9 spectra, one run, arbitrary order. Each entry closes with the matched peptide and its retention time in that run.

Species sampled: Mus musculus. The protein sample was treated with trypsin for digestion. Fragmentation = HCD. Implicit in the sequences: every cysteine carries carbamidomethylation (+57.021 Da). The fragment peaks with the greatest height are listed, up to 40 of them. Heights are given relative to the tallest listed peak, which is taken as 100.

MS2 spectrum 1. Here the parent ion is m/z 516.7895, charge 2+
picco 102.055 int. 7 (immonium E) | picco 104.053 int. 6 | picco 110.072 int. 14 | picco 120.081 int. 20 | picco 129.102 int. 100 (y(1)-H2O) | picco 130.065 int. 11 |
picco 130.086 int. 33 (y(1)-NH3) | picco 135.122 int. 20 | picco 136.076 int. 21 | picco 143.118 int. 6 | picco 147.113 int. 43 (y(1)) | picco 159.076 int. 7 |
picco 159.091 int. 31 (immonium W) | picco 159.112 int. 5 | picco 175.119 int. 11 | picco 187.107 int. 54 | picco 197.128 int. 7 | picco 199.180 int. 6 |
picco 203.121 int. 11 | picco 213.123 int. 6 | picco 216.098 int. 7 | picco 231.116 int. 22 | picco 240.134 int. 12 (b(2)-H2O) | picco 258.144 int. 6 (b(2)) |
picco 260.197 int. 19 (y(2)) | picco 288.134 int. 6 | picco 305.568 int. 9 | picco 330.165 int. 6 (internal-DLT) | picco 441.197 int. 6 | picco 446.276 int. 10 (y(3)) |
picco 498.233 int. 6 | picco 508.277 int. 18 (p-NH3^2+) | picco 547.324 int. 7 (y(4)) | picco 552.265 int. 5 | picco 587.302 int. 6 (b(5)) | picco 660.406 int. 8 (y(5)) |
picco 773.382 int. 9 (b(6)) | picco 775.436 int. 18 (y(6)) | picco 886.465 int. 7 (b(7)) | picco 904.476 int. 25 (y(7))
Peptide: KEDLTWLK (0.99)
Elution time: 37.1 minutes

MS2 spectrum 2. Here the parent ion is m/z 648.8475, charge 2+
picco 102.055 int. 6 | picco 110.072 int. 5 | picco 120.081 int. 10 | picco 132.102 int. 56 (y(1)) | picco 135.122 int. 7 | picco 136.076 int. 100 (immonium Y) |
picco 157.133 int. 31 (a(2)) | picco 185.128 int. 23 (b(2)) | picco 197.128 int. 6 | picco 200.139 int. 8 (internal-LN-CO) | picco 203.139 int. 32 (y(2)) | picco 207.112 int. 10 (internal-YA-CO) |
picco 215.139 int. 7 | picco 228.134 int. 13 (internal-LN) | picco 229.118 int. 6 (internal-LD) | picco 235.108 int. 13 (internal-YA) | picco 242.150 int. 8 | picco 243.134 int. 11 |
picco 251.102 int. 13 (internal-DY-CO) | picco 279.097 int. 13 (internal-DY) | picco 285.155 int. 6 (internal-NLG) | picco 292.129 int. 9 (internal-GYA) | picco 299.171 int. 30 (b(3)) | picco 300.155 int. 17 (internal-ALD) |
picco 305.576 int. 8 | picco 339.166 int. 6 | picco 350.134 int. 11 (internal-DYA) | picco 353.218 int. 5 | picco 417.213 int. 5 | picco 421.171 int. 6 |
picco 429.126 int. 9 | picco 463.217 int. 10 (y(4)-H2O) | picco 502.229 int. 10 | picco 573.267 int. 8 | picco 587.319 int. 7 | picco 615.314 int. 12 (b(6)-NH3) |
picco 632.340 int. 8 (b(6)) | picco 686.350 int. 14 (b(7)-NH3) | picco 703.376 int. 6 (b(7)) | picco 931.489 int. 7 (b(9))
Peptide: ALNLGYALDYAL (0.99)
Elution time: 73.2 minutes

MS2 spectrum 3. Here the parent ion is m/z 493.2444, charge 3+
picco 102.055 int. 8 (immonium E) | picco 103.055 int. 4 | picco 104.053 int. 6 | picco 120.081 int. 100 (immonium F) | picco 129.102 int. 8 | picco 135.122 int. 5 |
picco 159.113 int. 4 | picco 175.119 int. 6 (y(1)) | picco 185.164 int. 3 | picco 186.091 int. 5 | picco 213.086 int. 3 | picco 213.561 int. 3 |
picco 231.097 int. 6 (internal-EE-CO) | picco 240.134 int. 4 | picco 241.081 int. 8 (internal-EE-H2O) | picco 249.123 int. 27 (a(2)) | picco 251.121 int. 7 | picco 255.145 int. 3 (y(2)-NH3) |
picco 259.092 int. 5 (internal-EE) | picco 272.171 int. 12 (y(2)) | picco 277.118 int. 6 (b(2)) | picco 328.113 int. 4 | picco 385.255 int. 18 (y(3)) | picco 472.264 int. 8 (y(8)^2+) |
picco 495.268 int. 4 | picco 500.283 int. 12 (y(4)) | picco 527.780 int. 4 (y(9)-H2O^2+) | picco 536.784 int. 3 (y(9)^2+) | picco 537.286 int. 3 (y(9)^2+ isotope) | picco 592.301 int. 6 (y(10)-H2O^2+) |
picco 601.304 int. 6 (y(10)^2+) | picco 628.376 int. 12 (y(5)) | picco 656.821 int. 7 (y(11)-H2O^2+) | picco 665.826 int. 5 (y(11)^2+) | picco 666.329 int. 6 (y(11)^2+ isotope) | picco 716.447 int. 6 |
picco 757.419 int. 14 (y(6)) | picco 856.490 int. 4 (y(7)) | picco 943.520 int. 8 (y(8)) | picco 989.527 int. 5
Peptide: FEEESVEKDIPR (0.99)
Elution time: 36.5 minutes

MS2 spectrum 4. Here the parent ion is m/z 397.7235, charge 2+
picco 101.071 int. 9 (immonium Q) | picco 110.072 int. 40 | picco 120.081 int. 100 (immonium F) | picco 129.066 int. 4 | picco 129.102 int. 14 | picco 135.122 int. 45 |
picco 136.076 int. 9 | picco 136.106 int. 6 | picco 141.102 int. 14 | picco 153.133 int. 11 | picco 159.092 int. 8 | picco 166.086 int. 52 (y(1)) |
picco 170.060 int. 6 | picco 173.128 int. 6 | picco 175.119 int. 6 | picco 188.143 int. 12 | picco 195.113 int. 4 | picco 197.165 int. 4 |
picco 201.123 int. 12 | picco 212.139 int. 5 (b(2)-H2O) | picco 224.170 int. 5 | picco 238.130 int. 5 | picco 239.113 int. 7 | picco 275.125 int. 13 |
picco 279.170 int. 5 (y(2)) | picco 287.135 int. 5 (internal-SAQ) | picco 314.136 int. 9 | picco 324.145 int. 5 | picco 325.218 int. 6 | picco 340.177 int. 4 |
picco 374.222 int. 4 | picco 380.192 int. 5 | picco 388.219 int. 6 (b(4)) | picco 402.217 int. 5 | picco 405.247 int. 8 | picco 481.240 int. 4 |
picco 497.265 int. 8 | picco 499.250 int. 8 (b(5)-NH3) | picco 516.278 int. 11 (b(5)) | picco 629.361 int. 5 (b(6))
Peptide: KTSAQLF (0.90)
Elution time: 34.4 minutes

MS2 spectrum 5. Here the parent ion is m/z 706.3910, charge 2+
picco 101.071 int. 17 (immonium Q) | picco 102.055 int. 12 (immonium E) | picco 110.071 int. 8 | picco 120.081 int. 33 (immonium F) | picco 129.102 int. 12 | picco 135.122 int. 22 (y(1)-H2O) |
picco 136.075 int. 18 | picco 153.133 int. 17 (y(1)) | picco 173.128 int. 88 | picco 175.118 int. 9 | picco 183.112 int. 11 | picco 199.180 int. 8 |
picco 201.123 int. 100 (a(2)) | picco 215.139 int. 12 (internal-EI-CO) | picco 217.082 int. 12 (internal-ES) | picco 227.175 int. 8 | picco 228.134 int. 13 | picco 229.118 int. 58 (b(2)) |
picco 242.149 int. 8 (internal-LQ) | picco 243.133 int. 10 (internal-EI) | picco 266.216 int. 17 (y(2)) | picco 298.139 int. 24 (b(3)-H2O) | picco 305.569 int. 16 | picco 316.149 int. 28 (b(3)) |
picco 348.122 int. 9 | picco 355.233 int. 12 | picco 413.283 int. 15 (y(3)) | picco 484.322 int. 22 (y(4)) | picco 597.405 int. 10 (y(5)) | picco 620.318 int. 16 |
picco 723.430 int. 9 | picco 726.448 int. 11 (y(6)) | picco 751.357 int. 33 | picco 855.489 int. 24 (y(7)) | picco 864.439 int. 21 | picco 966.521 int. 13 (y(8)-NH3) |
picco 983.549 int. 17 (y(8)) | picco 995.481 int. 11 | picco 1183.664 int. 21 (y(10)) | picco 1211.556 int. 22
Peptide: VESLQEEIAFLK[+6.0201] (0.99)
Elution time: 56.6 minutes

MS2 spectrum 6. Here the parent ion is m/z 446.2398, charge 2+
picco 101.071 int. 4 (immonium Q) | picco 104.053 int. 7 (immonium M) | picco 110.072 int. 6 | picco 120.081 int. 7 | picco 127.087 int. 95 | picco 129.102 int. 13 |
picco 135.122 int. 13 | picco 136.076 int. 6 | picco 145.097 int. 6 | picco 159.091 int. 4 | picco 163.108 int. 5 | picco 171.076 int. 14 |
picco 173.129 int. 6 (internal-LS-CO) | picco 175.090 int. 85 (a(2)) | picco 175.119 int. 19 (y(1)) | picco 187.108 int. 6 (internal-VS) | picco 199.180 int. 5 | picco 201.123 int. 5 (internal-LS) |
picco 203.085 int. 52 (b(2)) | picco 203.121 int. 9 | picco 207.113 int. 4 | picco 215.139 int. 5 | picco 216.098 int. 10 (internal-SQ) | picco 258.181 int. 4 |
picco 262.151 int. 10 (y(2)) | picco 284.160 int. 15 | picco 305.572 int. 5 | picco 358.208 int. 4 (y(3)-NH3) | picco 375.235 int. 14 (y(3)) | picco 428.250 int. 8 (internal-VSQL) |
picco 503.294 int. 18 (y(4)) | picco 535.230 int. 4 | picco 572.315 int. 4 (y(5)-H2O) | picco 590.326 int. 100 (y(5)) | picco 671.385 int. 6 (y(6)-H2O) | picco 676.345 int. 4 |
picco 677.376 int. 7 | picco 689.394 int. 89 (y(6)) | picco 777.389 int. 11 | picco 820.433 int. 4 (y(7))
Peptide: AMVSQLSR (0.99)
Elution time: 29.3 minutes

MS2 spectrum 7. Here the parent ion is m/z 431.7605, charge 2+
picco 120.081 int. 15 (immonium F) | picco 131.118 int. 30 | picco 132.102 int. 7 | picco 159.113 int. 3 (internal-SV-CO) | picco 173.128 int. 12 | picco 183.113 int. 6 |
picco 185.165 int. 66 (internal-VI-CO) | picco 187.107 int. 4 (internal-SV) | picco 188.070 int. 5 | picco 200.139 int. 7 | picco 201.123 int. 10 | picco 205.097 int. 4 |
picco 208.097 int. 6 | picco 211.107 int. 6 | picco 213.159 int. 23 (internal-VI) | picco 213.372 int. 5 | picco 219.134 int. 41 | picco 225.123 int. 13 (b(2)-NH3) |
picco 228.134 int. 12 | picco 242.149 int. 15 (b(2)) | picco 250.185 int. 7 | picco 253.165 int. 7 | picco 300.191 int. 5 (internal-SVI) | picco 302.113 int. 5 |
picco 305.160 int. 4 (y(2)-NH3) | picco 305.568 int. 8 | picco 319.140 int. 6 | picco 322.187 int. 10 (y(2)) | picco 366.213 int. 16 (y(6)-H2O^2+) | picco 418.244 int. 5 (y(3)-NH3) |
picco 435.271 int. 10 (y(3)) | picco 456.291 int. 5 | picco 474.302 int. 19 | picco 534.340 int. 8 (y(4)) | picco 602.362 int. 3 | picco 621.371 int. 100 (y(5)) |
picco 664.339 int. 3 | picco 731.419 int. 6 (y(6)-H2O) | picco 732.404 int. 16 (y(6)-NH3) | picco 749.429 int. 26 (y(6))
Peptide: LQSVIFR (0.99)
Elution time: 43.5 minutes

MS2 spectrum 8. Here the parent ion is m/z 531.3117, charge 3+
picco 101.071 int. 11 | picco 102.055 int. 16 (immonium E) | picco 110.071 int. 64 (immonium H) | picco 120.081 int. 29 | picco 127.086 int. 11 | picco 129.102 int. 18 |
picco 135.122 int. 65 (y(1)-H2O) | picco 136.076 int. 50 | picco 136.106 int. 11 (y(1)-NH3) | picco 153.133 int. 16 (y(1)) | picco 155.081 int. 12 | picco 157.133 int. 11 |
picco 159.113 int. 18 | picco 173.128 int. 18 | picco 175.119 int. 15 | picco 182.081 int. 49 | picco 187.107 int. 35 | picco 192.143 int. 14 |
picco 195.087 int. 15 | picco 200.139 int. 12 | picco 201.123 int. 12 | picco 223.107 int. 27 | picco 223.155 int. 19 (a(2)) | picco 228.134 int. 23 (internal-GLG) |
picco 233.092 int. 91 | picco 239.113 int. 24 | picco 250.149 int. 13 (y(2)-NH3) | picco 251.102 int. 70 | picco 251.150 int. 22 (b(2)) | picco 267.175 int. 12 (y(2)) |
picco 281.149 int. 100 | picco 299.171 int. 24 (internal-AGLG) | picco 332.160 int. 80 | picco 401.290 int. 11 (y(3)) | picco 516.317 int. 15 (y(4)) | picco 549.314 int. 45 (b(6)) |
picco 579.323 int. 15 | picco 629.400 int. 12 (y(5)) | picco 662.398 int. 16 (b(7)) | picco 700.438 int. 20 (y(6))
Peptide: HLAGLGLTEAIDK[+6.0201]NK[+6.0201] (0.99)
Elution time: 36.6 minutes

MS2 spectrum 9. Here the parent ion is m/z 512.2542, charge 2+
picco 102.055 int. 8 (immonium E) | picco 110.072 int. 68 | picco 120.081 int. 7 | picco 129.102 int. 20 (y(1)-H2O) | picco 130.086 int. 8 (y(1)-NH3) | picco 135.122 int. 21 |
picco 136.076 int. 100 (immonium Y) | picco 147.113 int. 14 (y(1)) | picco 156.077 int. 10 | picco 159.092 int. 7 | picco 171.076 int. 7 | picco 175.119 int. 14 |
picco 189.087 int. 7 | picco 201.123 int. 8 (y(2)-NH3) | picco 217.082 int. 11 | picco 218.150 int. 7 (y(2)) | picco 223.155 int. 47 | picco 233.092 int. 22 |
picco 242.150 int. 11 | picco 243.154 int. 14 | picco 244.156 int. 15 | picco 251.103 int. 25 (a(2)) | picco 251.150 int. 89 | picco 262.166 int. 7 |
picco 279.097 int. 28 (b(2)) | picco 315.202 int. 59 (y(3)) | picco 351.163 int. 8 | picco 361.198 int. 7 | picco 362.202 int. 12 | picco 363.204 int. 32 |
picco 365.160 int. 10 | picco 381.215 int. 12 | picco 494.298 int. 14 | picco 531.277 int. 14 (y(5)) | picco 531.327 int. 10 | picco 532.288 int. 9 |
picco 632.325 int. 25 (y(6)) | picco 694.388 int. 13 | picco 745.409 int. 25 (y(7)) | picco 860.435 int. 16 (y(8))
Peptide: YDLTSEPAK (0.99)
Elution time: 31.1 minutes